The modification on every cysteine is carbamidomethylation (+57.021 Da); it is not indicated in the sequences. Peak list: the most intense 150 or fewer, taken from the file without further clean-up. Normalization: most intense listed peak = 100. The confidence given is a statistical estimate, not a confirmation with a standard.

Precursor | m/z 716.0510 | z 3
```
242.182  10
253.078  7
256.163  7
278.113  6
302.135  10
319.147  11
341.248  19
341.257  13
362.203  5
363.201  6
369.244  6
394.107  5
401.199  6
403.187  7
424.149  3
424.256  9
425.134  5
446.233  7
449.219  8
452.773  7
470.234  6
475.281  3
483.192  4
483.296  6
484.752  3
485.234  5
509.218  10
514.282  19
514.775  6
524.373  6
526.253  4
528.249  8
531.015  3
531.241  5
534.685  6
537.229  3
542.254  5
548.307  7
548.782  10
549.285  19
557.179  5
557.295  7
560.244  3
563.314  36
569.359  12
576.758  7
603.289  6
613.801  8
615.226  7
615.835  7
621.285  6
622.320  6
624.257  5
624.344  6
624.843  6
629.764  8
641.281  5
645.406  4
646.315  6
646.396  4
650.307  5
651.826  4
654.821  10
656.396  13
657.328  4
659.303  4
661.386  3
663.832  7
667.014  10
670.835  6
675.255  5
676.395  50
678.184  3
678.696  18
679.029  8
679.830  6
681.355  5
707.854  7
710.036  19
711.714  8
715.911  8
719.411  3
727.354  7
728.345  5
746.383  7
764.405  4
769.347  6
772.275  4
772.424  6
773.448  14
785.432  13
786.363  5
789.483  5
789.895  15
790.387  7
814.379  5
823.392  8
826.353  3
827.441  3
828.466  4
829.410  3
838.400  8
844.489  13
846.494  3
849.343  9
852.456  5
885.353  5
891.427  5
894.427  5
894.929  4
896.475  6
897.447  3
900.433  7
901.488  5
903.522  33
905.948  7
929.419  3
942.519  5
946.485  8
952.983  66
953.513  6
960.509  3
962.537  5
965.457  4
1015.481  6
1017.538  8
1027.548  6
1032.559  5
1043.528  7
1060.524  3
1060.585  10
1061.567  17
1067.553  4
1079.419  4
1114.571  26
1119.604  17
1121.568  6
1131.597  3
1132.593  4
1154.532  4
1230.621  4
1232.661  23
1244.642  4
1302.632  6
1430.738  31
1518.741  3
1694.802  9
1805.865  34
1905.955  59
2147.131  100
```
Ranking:
1) IKVLDSENQSEGGILSSNKK, probability 99%
PTMs: none; Monoisotopic mass: 2145.1277 Da; Precursor error: +1.6 ppm; Matched intensity: 34%; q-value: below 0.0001; Residues whose order the peaks leave open: I1-K2, L4-D5, S16-K20
Fragment matches:
952.983 → y18^2
676.395 → y6
563.314 → y5
1805.865 → y17
903.522 → y9
1114.571 → b10
514.282 → b9^2
710.036 → precursor-18^3
549.285 → b10-17^2
1119.604 → y11
341.257 → b3
785.432 → b7
656.396 → b6
569.359 → b5
548.782 → b10-18^2
242.182 → b2
613.801 → b11-17^2
838.400 → y16-17^2
727.354 → b14-17^2
622.320 → b11^2
624.843 → y12^2 M+1
624.344 → y12^2
1027.548 → b9
789.483 → y7
1032.559 → y10
894.427 → y17-18^2
681.355 → y13^2
894.929 → y17-18^2 M+1
1230.621 → y12-17
846.494 → y8

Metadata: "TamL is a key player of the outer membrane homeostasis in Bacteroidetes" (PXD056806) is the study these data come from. Sample origin: Flavobacterium johnsoniae. Recorded for this sample: medium: CYE medium. Digestion of the proteins employed trypsin. Instrument used: timsTOF Pro.